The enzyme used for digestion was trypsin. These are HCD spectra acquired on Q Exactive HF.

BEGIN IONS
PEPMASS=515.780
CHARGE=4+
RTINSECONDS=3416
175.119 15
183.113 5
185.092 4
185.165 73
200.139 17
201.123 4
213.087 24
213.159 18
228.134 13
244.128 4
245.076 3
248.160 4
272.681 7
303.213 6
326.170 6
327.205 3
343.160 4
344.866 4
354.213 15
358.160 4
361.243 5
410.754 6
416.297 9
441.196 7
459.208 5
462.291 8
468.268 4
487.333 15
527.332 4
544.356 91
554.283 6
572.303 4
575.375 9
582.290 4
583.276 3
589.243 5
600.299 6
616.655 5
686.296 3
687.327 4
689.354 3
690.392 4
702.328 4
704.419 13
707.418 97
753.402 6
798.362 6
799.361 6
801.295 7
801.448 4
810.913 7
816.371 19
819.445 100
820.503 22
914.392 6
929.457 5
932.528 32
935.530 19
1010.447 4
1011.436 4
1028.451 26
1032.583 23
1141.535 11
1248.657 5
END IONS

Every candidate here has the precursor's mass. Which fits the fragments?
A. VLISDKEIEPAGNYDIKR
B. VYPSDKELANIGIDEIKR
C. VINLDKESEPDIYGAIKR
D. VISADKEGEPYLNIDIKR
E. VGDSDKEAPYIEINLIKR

Option C: VINLDKESEPDIYGAIKR. Matched b and y ions by option: 5 for A, 3 for B, 21 for C, 6 for D and 3 for E.

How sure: 0.99
Peak annotations:
m/z 175.119: y(1)
m/z 185.092: PD-CO internal
m/z 185.165: a(2)
m/z 200.139: y(3)-NH3 2+
m/z 213.087: PD internal
m/z 213.159: b(2)
m/z 228.134: IN internal
m/z 244.128: DK internal
m/z 272.681: y(5) 2+
m/z 303.213: y(2)
m/z 326.170: PDI internal
m/z 327.205: b(3)
m/z 343.160: NLD internal
m/z 344.866: y(9) 3+
m/z 354.213: y(6) 2+
m/z 410.754: y(7) 2+
m/z 416.297: y(3)
m/z 468.268: y(8) 2+
m/z 487.333: y(4)
m/z 527.332: y(5)-NH3
m/z 544.356: y(5)
m/z 554.283: b(10)-H2O 2+
m/z 616.655: y(16) 3+
m/z 689.354: y(12) 2+
m/z 690.392: y(6)-NH3
m/z 707.418: y(6)
m/z 753.402: y(13) 2+
m/z 810.913: y(14) 2+
m/z 820.503: y(7)
m/z 935.530: y(8)
m/z 1032.583: y(9)
m/z 1248.657: y(11)
Probable second peptide in the scan: VLDELTLTK, 2+, precursor 516.30. Ions: y(2) 248.160, y(3) 361.243, y(4) 462.291, y(5) 575.375, y(6) 704.419, y(7) 819.445, y(8) 932.528